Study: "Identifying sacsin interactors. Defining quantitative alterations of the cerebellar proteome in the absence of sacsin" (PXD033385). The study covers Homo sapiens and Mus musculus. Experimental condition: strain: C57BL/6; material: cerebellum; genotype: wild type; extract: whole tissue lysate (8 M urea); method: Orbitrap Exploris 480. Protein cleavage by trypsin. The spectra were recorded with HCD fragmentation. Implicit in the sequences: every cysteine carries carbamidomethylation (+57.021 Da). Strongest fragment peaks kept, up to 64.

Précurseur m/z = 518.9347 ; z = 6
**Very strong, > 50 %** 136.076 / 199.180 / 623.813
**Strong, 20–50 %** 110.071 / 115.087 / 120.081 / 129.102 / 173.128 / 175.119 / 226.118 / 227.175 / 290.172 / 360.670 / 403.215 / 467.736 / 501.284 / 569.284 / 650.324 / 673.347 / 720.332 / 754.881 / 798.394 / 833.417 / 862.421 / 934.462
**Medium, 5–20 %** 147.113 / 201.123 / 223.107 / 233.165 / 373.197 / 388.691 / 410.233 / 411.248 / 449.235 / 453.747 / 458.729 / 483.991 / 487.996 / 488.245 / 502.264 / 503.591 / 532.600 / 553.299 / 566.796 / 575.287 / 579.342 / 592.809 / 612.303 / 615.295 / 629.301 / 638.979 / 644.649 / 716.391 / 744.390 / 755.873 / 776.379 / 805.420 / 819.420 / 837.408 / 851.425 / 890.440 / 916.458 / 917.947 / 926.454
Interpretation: ILPSYRDTITPQQSYVNMERHPAHVR, near certain
PTMs: none | Calculated monoisotopic mass: 3107.5723 Da | Precursor mass error: -2.5 ppm | Bond coverage: 13 of 25 | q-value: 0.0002 | Source protein: Protein PALS2 (Pals2, Q9JLB0) | Protein positions: 204-229 | Protein's organism: Mus musculus | Measured neutral mass: 3107.565 Da | Order taken from the database: P3-T10, M18-R20, P22-A23, H24-V25
Peaks accounted for: y1 (175.12); y3 (411.25); y5 (579.34); y5++ (290.17); y6 (716.39); y9++ (566.80); y10++ (623.81); y11++ (673.35); y11+++ (449.24); y12++ (754.88); y12+++ (503.59); y13++ (798.39); y13+++ (532.60); y14++ (862.42); y14+++ (575.29); y15++ (926.45); y16+++ (650.32); b2 (227.18); y10-NH3++ (615.30); y15-NH3++ (917.95); a2 (199.18); internal PQ (226.12); internal PSYRDT (720.33); imm(H) (110.07); imm(Y) (136.08)